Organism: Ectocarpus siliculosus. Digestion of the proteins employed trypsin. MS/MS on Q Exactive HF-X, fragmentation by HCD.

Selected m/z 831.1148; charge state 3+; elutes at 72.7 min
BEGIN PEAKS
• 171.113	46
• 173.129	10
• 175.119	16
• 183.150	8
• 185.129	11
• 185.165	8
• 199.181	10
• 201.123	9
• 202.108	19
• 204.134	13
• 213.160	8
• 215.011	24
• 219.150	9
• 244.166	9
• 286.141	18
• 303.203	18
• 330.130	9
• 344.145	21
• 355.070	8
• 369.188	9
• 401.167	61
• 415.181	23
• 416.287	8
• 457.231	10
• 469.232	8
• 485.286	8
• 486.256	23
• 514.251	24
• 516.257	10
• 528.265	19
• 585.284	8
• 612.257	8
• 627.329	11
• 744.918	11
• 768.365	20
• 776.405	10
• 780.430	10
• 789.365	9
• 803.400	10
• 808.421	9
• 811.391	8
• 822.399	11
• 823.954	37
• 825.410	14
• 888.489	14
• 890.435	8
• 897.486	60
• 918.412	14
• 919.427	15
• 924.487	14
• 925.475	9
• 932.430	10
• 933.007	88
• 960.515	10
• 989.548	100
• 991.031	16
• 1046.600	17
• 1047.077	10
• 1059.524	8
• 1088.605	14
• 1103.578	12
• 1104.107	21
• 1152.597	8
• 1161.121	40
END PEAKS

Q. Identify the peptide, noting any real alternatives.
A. AVDDILAFSAGETIKKGETEIVGK (99%)

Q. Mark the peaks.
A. 171.11 = b(2); 185.13 = int(LA); 185.17 = int(IV-CO); 204.13 = y(2); 213.16 = int(IV); 286.14 = b(3); 303.20 = y(3); 330.13 = int(VDD); 344.15 = int(DDI); 401.17 = b(4); 416.29 = y(4); 457.23 = int(DDIL); 486.26 = a(5); 514.25 = b(5); 744.92 = y(14) 2+; 780.43 = y(15) 2+; 823.95 = y(16) 2+; 888.49 = y(17)-H2O 2+; 897.49 = y(17) 2+; 924.49 = y(18)-NH3 2+; 933.01 = y(18) 2+; 989.55 = y(19) 2+; 1152.60 = y(22)-NH3 2+; 1161.12 = y(22) 2+

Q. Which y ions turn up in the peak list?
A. y2, y3, y4, y14, y15, y16, y17, y18, y19 and y22.

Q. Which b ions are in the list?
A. b2, b3, b4 and b5.

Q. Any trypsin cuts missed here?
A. After K15 and K16; 2 in total.